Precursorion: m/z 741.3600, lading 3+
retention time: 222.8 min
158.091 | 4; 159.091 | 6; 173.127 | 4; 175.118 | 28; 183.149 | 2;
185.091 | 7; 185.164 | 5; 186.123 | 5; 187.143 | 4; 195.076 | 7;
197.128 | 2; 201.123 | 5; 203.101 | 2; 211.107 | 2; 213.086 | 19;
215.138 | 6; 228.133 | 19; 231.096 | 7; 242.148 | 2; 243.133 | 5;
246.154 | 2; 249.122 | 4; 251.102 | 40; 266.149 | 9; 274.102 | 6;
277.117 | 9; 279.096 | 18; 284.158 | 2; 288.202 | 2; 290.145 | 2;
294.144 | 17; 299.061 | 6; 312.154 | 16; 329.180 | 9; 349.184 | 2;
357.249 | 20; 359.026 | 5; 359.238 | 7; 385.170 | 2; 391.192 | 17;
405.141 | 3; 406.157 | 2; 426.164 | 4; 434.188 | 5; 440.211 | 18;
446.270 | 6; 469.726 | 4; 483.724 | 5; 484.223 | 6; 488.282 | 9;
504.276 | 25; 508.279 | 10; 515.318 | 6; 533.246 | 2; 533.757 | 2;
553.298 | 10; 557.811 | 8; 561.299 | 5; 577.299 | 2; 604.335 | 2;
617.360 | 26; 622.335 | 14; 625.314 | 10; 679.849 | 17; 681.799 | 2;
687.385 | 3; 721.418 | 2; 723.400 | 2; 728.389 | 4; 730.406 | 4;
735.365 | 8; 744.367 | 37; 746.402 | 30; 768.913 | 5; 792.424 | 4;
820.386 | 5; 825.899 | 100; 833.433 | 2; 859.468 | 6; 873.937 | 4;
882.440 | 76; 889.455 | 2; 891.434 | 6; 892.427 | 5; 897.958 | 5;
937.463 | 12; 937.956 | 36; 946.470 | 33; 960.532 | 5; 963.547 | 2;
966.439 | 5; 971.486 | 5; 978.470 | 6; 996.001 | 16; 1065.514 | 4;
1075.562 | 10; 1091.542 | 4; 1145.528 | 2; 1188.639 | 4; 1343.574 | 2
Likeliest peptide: ETVQLYEDEVRELEEALR as its M+1 isotope
Estimated confidence: 0.90
Modified residues: none
Formula: C95H153N25O36
Backbone bonds with an ion: 14 of 17
Protein match: Synemin (SYNM, O15061)
Protein's organism: Homo sapiens
Observed mass: 2221.058 Da (M+1 peak)
Assignments: {"y13++": 825.899, "y14++": 882.440, "y12++": 744.367, "y15-NH3++": 937.956, "y15++": 946.470, "y1+": 175.118, "int VQLY": 504.276, "b2-H2O+": 213.086, "int VQ": 228.133, "b4-H2O+": 440.211, "y11++": 679.849, "y16++": 996.001, "b3-H2O+": 312.154, "y10++": 622.335, "y15-H2O++": 937.463, "y8++": 508.279, "b5-H2O+": 553.298, "int TVQ": 329.180, "y4+": 488.282, "y9++": 557.811, "parent-NH3+++": 735.365, "b2+": 231.096, "y3+": 359.238, "int EL-CO": 215.138, "int EL": 243.133, "int TV": 201.123, "int TV-CO": 173.127, "y6+": 730.406, "y1-NH3+": 158.091, "y2+": 288.202, "a2+": 203.101, "int QL": 242.148}

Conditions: Material from Homo sapiens was analysed. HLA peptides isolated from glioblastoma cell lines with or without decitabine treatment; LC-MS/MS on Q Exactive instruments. The sample: material: glioblastoma cell line cells. The fragmentation method was HCD.